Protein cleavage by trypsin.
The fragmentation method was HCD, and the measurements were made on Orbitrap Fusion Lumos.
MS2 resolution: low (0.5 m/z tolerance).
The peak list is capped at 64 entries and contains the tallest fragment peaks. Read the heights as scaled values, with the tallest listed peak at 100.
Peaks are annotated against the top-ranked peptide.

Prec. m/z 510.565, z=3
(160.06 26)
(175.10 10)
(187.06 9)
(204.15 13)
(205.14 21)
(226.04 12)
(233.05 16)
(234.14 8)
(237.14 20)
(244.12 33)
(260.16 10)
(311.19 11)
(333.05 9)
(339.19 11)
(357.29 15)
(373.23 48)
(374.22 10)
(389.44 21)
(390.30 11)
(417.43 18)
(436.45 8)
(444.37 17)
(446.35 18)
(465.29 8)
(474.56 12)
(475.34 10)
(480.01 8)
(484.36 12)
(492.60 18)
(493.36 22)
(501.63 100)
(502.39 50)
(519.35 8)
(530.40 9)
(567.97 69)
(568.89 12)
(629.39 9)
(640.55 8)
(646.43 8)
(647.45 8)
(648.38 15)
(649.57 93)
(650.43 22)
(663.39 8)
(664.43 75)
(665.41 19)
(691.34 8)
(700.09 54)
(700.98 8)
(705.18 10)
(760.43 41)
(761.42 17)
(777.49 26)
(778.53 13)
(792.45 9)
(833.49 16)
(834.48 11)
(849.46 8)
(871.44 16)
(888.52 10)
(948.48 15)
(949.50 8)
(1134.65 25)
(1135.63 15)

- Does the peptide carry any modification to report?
  The answer is no.

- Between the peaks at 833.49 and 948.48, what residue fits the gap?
  The peaks are 114.99 apart, matching aspartate (D) with residue mass 115.03.

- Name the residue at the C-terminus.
  Lysine [K].

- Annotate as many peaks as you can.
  {"205.14": "a2", "233.05": "b2", "373.23": "y4-NH3 or y11-H2O^3+", "417.43": "y8^2+", "519.35": "y5", "567.97": "y11^2+", "640.55": "y12-H2O^2+", "648.38": "y6", "649.57": "y12^2+", "700.09": "y13^2+", "833.49": "y8", "834.48": "y8 isotope", "948.48": "y9", "949.50": "y9 isotope", "1134.65": "y11", "1135.63": "y11 isotope"}

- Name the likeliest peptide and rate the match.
  MTYGEDGKEEGSVK
Reliability: 0.99

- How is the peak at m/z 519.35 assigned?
  The peak at m/z 519.35 comes from y5, that is, the last 5 residues (EGSVK), charge 1+.

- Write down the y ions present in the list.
  y5, y6, y8, y9, y11, y12 and y13.

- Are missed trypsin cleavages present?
  Total missed: 1 (after K8).

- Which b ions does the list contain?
  b2.